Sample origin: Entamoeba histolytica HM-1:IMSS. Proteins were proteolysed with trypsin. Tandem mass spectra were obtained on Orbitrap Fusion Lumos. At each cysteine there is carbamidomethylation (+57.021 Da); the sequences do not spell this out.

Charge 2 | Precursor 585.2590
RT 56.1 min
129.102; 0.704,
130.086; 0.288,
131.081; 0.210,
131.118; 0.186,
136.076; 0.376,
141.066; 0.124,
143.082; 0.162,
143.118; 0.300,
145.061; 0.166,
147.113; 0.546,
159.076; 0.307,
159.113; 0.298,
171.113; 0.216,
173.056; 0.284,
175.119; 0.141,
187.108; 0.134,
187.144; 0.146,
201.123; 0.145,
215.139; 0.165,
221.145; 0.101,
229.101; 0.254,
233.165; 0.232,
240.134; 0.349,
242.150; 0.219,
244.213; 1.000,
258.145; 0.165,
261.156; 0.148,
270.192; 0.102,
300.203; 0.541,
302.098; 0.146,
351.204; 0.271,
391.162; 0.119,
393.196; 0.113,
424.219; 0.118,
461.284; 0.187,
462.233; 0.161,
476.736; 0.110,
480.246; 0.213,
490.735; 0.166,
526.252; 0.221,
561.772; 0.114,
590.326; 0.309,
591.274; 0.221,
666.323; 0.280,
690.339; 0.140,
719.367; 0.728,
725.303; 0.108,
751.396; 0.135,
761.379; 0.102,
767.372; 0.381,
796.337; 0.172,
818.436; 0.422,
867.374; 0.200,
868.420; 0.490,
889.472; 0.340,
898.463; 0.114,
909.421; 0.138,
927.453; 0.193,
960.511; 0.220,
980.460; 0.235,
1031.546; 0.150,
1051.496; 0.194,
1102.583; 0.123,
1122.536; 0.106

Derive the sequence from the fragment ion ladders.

Charge 2+ and m/z 585.2590 put the neutral mass of the precursor at 1168.503 Da.

y series | from C-terminus | start H2O + H+ (19.018):
y1 147.113: +128.095 = K
y3 351.204: +204.091 = a gap consistent with F + G
y4 480.246: +129.042 = E
y5 666.323: +186.077 = W
y6 767.372: +101.049 = T
y7 868.420: +101.048 = T
What is left from the last y ion to MH+: 301.09 = a gap consistent with D + W

b series, N-terminal residue first, counted from a proton (1.007):
b2 173.056: +172.049 = a gap consistent with D + G
b3 302.098: +129.042 = E

From these steps alone: [gap 172.049]ETTWE[gap 204.091]K.

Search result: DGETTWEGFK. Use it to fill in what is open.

DG weighs 172.048, for the gap of 172.049.
GF weighs 204.090, for the gap of 204.091.
Peptide mass: 1168.504 Da (calculated).

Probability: 99%
Fragment ions: {"147.11": "y1", "351.20": "y3", "480.25": "y4", "666.32": "y5", "767.37": "y6", "868.42": "y7", "173.06": "b2", "302.10": "b3", "129.10": "y1-H2O", "130.09": "y1-NH3", "462.23": "y4-H2O", "145.06": "a2"}